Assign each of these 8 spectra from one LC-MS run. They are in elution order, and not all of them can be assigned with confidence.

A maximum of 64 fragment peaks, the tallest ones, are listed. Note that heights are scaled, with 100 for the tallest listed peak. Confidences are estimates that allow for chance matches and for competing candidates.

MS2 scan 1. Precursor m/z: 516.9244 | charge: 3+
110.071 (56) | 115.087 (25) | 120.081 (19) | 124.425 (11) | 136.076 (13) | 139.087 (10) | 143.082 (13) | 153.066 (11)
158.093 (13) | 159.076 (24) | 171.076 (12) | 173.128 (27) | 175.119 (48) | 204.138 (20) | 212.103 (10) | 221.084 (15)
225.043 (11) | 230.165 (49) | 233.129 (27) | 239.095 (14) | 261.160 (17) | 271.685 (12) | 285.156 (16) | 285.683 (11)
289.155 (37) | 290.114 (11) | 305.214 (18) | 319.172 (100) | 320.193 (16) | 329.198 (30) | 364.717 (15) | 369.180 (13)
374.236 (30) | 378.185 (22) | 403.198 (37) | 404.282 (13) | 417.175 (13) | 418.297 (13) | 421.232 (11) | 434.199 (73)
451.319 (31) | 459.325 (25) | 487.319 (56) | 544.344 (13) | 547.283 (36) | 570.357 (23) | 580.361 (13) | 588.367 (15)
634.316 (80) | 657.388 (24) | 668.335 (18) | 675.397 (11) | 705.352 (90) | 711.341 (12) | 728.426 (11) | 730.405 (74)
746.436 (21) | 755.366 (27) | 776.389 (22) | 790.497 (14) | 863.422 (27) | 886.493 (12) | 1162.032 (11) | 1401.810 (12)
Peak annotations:
y1 +R: 175.12
y3 +GS: 319.17
y4 +D: 434.20
y5 +I: 547.28
y6 +S: 634.32
y7 +A: 705.35
y8 +A: 776.39
y9 +S: 863.42
y1-NH3: 158.09
y4-NH3: 417.18
b2-H3PO4: 487.32
b3-H3PO4: 588.37
b3-H2O: 668.34
b4-H3PO4: 675.40
b4-H2O: 755.37
b5-H3PO4: 746.44
int AA-CO: 115.09
int AA: 143.08
int SA: 159.08
whole tag: 305.21
Assignment: [TMTpro]-S[Phospho]LTSAASIDGSR (prob. 0.99)
Modified residues: a TMTpro tag on the N-terminus and phosphorylation on S1; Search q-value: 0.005; Protein match: Protein NDRG2 (Ndrg2, Q8VBU2); Observed mass: 1547.751 Da; Specificity: one end was not made by the enzyme; Order taken from the database: S1-T3, G10-S11

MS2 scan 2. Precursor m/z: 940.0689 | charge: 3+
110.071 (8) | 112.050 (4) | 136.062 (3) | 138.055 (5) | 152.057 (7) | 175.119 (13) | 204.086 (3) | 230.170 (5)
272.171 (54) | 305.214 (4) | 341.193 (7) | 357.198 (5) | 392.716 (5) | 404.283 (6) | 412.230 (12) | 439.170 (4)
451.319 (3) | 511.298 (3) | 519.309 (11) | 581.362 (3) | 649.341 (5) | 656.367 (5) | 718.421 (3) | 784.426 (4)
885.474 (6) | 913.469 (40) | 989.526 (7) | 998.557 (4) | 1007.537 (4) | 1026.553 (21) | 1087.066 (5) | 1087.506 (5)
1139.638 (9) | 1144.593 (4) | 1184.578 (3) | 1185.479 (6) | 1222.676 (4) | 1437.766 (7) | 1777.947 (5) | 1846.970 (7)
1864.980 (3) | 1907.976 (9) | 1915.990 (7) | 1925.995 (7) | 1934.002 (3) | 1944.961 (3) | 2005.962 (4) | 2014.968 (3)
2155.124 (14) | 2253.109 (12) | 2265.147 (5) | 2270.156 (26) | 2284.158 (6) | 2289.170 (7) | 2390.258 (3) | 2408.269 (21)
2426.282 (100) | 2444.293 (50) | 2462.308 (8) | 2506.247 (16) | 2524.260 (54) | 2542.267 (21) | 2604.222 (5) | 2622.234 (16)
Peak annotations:
y1 +R: 175.12
y2 +P: 272.17
y3 +S[Phospho]: 439.17
b1 +[TMTpro]-V: 404.28
b2 +D: 519.31
b3 +H: 656.37
b4++ +G: 357.20
b5 +A: 784.43
b5++: 392.72
b6 +E: 913.47
b7 +I: 1026.55
b8 +I: 1139.64
y3-H3PO4: 341.19
y4-H3PO4: 412.23
y5-H3PO4: 511.30
y10-H3PO4: 1185.48
b9-H2O: 1222.68
b11-H3PO4: 1437.77
b14-H3PO4: 1777.95
b15-H3PO4: 1944.96
a6: 885.47
a7: 998.56
immonium H: 110.07
whole tag: 305.21
Assignment: [TMTpro]-VDHGAEIITQS[Phospho]PSRS[Phospho]S[Phospho]VAS[Phospho]PR (prob. 0.40); or [TMTpro]-VDHGAEIITQS[Phospho]PS[Phospho]RSS[Phospho]VAS[Phospho]PR (prob. 0.25); or [TMTpro]-VDHGAEIITQS[Phospho]PS[Phospho]RS[Phospho]SVAS[Phospho]PR (prob. 0.20)
Protein match: Microtubule-associated protein 2 (Map2, P15146); Observed mass: 2817.185 Da

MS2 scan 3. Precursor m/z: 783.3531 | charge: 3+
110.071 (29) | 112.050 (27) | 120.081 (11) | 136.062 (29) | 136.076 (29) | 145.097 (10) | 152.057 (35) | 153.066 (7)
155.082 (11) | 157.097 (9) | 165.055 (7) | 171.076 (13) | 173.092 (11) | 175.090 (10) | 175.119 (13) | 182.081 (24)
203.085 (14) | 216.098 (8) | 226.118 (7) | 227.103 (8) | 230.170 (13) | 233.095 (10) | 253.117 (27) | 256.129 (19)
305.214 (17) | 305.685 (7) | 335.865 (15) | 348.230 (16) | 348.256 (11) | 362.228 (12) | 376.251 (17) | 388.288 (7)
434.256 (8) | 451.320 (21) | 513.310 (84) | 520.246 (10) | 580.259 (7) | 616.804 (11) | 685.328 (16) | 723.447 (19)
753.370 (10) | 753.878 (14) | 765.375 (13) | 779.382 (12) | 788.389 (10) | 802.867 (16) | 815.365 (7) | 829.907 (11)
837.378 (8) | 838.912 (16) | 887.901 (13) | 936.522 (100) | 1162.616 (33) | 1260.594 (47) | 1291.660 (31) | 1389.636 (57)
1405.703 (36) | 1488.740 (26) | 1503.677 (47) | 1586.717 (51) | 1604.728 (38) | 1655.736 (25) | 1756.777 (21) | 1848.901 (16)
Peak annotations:
y1 +Y: 182.08
y2 +A: 253.12
b1 +[TMTpro]-A: 376.25
b2 +H: 513.31
b3++ +P: 305.69
b4 +L: 723.45
b4++: 362.23
b6++ +SG: 434.26
b9 +S[Phospho]PE: 1260.59
b10 +E: 1389.64
b11 +N: 1503.68
b12 +T: 1604.73
b12++: 802.87
b7-H3PO4: 936.52
b9-H3PO4: 1162.62
b10-H3PO4: 1291.66
b11-H3PO4: 1405.70
b12-H2O: 1586.72
b12-H3PO4++: 753.88
b13-H2O++: 837.38
b14-H2O++: 887.90
a1: 348.26
int TA-CO: 145.10
int TA-H2O: 155.08
int TA: 173.09
int MA-CO: 175.09
int MA: 203.09
int NT: 216.10
int PE: 227.10
int TM: 233.10
immonium H: 110.07
immonium Y: 136.08
whole tag: 305.21
Assignment: [TMTpro]-AHPLSGS[Phospho]PEENTSTATMAY (prob. 0.98)
Modified residues: a TMTpro tag on the N-terminus and phosphorylation on S7; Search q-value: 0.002; Observed mass: 2347.037 Da; Specificity: one end was not made by the enzyme; Order taken from the database: S5-G6, S7-E9, S13-M17

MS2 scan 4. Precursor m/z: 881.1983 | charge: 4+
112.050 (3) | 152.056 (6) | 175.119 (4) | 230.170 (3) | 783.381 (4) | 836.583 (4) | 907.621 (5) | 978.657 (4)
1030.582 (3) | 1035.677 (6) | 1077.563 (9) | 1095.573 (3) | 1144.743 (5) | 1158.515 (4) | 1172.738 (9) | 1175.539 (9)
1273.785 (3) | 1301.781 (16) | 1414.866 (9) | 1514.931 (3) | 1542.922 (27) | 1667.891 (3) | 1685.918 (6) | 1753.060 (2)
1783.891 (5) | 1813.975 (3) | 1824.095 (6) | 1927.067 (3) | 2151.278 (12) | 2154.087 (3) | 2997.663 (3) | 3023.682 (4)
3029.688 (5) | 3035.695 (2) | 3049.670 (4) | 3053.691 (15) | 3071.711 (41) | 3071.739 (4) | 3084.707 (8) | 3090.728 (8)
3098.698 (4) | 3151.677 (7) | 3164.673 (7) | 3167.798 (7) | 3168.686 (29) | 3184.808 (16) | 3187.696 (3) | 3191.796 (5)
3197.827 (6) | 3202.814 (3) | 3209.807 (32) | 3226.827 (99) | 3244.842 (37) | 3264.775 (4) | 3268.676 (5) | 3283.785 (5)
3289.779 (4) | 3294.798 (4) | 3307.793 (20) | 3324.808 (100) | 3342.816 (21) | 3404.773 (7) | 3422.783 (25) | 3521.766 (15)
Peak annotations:
y1 +R: 175.12
b2 +[TMTpro]-K[TMTpro]V: 836.58
b3 +A: 907.62
b4 +A: 978.66
b5 +G: 1035.68
b6 +H: 1172.74
b7 +E: 1301.78
b8 +L: 1414.87
b9 +Q: 1542.92
b11 +PL: 1753.06
b12 +A: 1824.10
b15 +IVD: 2151.28
a6: 1144.74
a7: 1273.79
a9: 1514.93
p: 3521.77
Assignment: [TMTpro]-K[TMTpro]VAAGHELQPLAIVDQRPS[Phospho]S[Phospho]RASS[Phospho]R (prob. 0.25); or [TMTpro]-K[TMTpro]VAAGHELQPLAIVDQRPSS[Phospho]RAS[Phospho]S[Phospho]R (prob. 0.25); or [TMTpro]-K[TMTpro]VAAGHELQPLAIVDQRPS[Phospho]S[Phospho]RAS[Phospho]SR (prob. 0.25); or [TMTpro]-K[TMTpro]VAAGHELQPLAIVDQRPS[Phospho]SRAS[Phospho]S[Phospho]R (prob. 0.20)
Protein match: Gap junction alpha-1 protein (Gja1, P08050); Observed mass: 3520.764 Da

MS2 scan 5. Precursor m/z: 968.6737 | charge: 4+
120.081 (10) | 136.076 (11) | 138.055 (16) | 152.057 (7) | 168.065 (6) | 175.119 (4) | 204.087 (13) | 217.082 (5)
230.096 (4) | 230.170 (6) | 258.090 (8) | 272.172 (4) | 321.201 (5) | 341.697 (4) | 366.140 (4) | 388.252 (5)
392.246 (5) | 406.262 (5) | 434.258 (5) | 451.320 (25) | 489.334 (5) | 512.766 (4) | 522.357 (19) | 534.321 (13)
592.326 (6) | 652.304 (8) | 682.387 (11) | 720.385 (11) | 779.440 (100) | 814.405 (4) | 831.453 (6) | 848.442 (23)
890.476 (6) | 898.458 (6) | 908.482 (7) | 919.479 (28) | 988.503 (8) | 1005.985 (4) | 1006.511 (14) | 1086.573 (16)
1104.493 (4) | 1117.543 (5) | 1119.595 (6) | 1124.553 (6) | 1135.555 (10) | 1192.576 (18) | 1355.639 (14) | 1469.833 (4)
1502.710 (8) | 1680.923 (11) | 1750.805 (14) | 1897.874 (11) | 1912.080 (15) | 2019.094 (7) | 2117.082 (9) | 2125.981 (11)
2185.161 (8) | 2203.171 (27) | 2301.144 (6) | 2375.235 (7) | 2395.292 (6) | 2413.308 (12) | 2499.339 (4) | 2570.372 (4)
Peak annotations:
y1 +K[TMTpro]: 451.32
y2 +A: 522.36
y3 +C[Carbamidomethyl]: 682.39
y3++: 341.70
y4 +P: 779.44
y5 +E: 908.48
y7 +SE: 1124.55
b1 +[TMTpro]-E: 434.26
b3 +GT: 592.33
b4 +Q: 720.39
b5 +Q: 848.44
b6 +A: 919.48
b7 +S: 1006.51
b8 +E: 1135.56
b9 +G: 1192.58
b10 +Y: 1355.64
b11 +F: 1502.71
y5-H2O: 890.48
b7-H2O: 988.50
b8-H2O: 1117.54
a1: 406.26
int SE: 217.08
int PC[Carbamidomethyl]-CO: 230.10
int PC[Carbamidomethyl]: 258.09
immonium F: 120.08
immonium Y: 136.08
Assignment: [TMTpro]-EGTQQASEGYFS[Phospho]QSQ[Deamidated]EEEFAQSEEPC[Carbamidomethyl]AK[TMTpro] as its M+1 isotope (prob. 0.25); or [TMTpro]-EGTQQASEGYFS[Phospho]QSQEEEFAQ[Deamidated]SEEPC[Carbamidomethyl]AK[TMTpro] as its M+1 isotope (prob. 0.20); or [TMTpro]-EGTQQASEGYFS[Phospho]Q[Deamidated]SQEEEFAQSEEPC[Carbamidomethyl]AK[TMTpro] as its M+1 isotope (prob. 0.20); or [TMTpro]-EGTQQASEGYFSQS[Phospho]QEEEFAQSEEPC[Carbamidomethyl]AK[TMTpro] as its M+2 isotope (prob. 0.15)
Observed mass: 3870.666 Da (M+1 peak)

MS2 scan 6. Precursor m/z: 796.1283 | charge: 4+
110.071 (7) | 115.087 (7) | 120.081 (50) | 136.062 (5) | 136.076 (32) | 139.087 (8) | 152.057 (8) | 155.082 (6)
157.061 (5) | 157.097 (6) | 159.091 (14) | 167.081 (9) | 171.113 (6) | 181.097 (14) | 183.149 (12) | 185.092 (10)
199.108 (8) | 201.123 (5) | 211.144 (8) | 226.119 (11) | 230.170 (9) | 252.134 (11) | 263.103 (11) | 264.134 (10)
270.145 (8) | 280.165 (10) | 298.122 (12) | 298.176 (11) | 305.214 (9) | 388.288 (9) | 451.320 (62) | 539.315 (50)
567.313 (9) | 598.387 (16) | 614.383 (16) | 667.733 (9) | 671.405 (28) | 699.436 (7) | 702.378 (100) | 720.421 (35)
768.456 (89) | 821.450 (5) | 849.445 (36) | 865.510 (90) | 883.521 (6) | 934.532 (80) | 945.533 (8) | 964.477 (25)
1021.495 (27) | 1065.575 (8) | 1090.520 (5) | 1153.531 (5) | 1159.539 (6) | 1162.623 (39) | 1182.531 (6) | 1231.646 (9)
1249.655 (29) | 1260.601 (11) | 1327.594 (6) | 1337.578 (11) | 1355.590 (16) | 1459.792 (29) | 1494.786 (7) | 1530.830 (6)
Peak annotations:
y1 +K[TMTpro]: 451.32
y2 +Y: 614.38
y3 +G: 671.41
y4 +P: 768.46
y5 +P: 865.51
y8 +PMS[Phospho]: 1260.60
b2 +[TMTpro]-YA: 539.32
b3 +Y: 702.38
b4 +F: 849.45
b5 +N[Deamidated]: 964.48
b6 +G: 1021.50
b9 +C[Carbamidomethyl]SS: 1355.59
y6-H3PO4: 934.53
y7-H3PO4: 1065.58
y8-H3PO4: 1162.62
y9-H3PO4: 1249.66
y11-H3PO4: 1459.79
y12-H3PO4: 1530.83
b9-H2O: 1337.58
a4: 821.45
a9: 1327.59
int PG: 155.08
int SP-CO: 157.10
int SP-H2O: 167.08
int PT-CO: 171.11
int PT-H2O: 181.10
int PL-CO: 183.15
int SP: 185.09
int PT: 199.11
int LS: 201.12
int PL: 211.14
int PPG: 252.13
int FN[Deamidated]: 263.10
int PTA: 270.15
int PLS-H2O: 280.17
int PLS: 298.18
int PTAPLS: 567.31
immonium F: 120.08
immonium Y: 136.08
whole tag: 305.21
Assignment: [TMTpro]-YAYFN[Deamidated]GC[Carbamidomethyl]SSPTAPLSPMS[Phospho]PPGYK[TMTpro] (prob. 0.90)
Modified residues: a TMTpro tag on the N-terminus, deamidation on N5, carbamidomethylation on C7, phosphorylation on S18 and a TMTpro tag on K23; Protein match: Gap junction alpha-1 protein (Gja1, P08050); Observed mass: 3180.484 Da; Order taken from the database: Y1-A2, C7-S9, P10-S15, P16-S18

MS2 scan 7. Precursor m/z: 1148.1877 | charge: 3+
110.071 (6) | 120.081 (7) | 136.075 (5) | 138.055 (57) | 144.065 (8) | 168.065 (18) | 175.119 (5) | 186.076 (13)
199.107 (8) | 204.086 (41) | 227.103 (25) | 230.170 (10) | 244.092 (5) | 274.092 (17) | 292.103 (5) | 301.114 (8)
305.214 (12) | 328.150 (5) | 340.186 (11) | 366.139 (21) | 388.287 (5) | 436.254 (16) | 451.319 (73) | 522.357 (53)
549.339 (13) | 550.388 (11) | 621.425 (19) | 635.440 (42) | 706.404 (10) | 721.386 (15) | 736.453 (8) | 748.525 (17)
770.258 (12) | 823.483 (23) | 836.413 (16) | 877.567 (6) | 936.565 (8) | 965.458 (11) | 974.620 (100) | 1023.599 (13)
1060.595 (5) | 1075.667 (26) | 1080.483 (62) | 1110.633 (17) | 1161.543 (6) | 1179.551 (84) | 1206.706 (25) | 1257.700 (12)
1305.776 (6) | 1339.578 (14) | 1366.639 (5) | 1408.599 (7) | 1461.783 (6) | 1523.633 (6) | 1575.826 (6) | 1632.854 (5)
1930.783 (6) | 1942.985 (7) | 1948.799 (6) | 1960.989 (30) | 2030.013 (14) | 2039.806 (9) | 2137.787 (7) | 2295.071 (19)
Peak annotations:
y1 +K[TMTpro]: 451.32
y2 +A: 522.36
y3 +L: 635.44
y4 +I: 748.53
y5 +E: 877.57
y6 +P: 974.62
y7 +T: 1075.67
y8 +M: 1206.71
y9 +V: 1305.78
b1 +[TMTpro]-M: 436.25
b2 +I: 549.34
b4 +GD: 721.39
b5 +D: 836.41
b6 +E: 965.46
b7 +D: 1080.48
b8 +V: 1179.55
b9 +C[Carbamidomethyl]: 1339.58
b16: 2137.79
b8-H2O: 1161.54
b10-H3PO4: 1408.60
b11-H3PO4: 1523.63
b16-H3PO4: 2039.81
int TP: 199.11
int PE: 227.10
int NE: 244.09
int EGN: 301.11
int TPE: 328.15
int PEI: 340.19
whole tag: 305.21
Assignment: [TMTpro]-MIGDDEDVC[Carbamidomethyl]S[Phospho]DSEGNEVMTPEILAK[TMTpro] (prob. 0.55); or [TMTpro]-MIGDDEDVC[Carbamidomethyl]SDS[Phospho]EGNEVMTPEILAK[TMTpro] (prob. 0.45)
Protein match: Protein phosphatase inhibitor 2 (Ppp1r2, P50411); Observed mass: 3441.541 Da

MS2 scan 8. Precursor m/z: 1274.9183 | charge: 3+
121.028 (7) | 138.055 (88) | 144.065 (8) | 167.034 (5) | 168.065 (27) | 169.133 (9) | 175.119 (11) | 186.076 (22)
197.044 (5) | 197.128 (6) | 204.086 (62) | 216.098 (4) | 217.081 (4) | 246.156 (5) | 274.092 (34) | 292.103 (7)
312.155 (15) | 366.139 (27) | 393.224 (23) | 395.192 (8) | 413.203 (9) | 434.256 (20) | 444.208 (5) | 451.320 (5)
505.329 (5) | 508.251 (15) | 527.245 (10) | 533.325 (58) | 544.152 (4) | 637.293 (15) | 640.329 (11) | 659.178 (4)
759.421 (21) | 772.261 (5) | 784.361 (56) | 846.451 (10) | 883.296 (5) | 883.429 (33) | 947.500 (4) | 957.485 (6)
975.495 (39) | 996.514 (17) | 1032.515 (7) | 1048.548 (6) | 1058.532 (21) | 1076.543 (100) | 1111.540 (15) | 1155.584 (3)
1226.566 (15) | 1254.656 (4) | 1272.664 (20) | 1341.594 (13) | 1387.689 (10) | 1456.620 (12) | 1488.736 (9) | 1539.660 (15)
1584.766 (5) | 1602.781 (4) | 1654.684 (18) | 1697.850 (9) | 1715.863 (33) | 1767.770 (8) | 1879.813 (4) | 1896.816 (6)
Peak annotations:
y1 +R: 175.12
y2 +A: 246.16
y3 +F: 393.22
y4 +D: 508.25
y5 +E: 637.29
y6 +F: 784.36
y7 +V: 883.43
y8 +I: 996.51
y9 +D: 1111.54
y10 +D: 1226.57
y11 +D: 1341.59
y12 +N[Deamidated]: 1456.62
b1 +[TMTpro]-E: 434.26
b2 +V: 533.33
b4 +PE: 759.42
b5 +S: 846.45
b6 +E: 975.50
b7 +T: 1076.54
b9 +PV: 1272.66
b10 +D: 1387.69
b11 +T: 1488.74
b12 +N: 1602.78
b13 +L: 1715.86
y13-H3PO4: 1539.66
y14-H3PO4: 1654.68
y15-H3PO4: 1767.77
y16-H3PO4: 1896.82
b6-H2O: 957.49
b7-H2O: 1058.53
b8-H2O: 1155.58
b9-H2O: 1254.66
b12-H2O: 1584.77
b13-H2O: 1697.85
a2: 505.33
a6: 947.50
a7: 1048.55
int VP-CO: 169.13
int VP: 197.13
int TN: 216.10
int ES: 217.08
int PVD: 312.16
int VPES: 413.20
int DTNL: 444.21
int PVDTN: 527.25
int PVDTNL: 640.33
Assignment: [TMTpro]-EVPESETPVDTNLIELDT[Phospho]N[Deamidated]DDDIVFEDFAR (prob. 0.90)
Modified residues: a TMTpro tag on the N-terminus, phosphorylation on T18 and deamidation on N19; Protein match: Beta-arrestin-1 (Arrb1, P29066); Observed mass: 3821.733 Da; Order taken from the database: P3-E4, P8-V9, I14-T18

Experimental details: Taxonomy: Rattus norvegicus. Experimental condition: material: hippocampus; time: young adult (8 weeks old at start); extract: phosphopeptide enrichment; tmt mix: ethanol gavage and water gavage rats; fraction: 10. Proteins were cut into peptides with trypsin. Acquisition was done on Q Exactive HF.